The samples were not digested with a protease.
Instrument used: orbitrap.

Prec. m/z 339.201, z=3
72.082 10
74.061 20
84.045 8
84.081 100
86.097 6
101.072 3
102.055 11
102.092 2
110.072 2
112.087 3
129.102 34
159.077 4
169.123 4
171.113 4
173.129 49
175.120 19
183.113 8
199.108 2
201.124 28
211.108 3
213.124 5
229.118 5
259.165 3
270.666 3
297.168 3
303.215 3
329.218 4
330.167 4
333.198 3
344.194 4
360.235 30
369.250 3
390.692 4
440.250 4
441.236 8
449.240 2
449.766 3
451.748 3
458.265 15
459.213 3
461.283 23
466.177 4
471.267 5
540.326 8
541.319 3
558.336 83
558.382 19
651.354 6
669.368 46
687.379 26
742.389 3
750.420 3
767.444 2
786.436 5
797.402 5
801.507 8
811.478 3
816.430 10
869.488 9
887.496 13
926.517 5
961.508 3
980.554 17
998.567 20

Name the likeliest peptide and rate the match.
KTVEPTGKR
Estimated probability: 99%

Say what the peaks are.
72.082 is immonium V, 74.061 is immonium T, 84.045 is immonium E-H2O, 84.081 is immonium K-NH3, 102.055 is immonium E, 112.087 is immonium R-NH3, 159.077 is internal-TG, 171.113 is internal-PT-CO, 173.129 is internal-TV-CO, 175.120 is y1, 183.113 is internal-TV-H2O, 199.108 is internal-PT, 201.124 is internal-TV, 211.108 is internal-VE-H2O, 213.124 is b2-NH3, 229.118 is internal-VE, 270.666 is y5-H2O(2+), 303.215 is y2, 329.218 is b3, 330.167 is internal-TVE, 333.198 is precursor-H2O(3+), 344.194 is y6(2+), 360.235 is y3, 440.250 is b4-H2O, 441.236 is b4-NH3, 458.265 is b4, 461.283 is y4, 540.326 is y5-H2O, 558.336 is y5, 669.368 is y6-H2O, 687.379 is y6, 869.488 is y8-H2O, 887.496 is y8